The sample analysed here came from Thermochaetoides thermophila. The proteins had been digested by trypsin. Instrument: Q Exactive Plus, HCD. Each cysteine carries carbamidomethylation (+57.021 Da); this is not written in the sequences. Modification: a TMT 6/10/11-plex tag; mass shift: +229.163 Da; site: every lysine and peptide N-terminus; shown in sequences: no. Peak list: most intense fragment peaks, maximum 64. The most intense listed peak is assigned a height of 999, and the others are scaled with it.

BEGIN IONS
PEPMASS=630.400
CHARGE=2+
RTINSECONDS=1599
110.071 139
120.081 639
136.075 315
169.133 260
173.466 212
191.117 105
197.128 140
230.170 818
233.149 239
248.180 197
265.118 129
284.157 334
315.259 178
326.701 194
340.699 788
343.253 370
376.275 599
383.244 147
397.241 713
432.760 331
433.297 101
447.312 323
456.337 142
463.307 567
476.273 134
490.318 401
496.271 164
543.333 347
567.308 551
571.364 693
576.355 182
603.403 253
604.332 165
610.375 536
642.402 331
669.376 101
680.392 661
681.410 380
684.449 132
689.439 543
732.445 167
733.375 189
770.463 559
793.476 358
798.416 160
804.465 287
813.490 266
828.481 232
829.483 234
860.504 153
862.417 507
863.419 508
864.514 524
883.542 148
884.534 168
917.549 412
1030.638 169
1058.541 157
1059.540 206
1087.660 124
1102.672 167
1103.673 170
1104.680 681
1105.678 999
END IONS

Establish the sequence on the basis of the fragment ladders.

The 2+ precursor at m/z 630.400 corresponds to a neutral mass of 1258.785 Da.

y ions: C-terminus first, starting mass water plus a proton (19.018):
y1 376.275: +357.257 = K(+229.16)
y2 447.312: +71.037 = A
y3 576.355: +129.043 = E
y4 689.439: +113.084 = L/I
y5 804.465: +115.026 = D
y6 917.549: +113.084 = L/I
MH+ minus the last y ion: 342.24 = L/I with the terminal +229.16

b ladder (N-terminus first), start = proton (1.007):
b1 343.253: +342.246 = L/I with the terminal +229.16
b2 456.337: +113.084 = L/I
b3 571.364: +115.027 = D
b4 684.449: +113.085 = L/I
b5 813.490: +129.041 = E
b6 884.534: +71.044 = A
Between the last b ion and the whole peptide (MH+ - H2O): 357.25 = K(+229.16)

With a calculated mass of 1258.790 Da, LLDLEAK is the matched peptide. Telling L from I takes more than these masses.

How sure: 0.99
Annotation: {"230.170": "cleaved tag", "571.364": "b3", "376.275": "y1", "689.439": "y4", "917.549": "y6", "343.253": "b1", "447.312": "y2", "804.465": "y5", "813.490": "b5", "576.355": "y3", "315.259": "a1", "884.534": "b6", "456.337": "b2", "684.449": "b4"}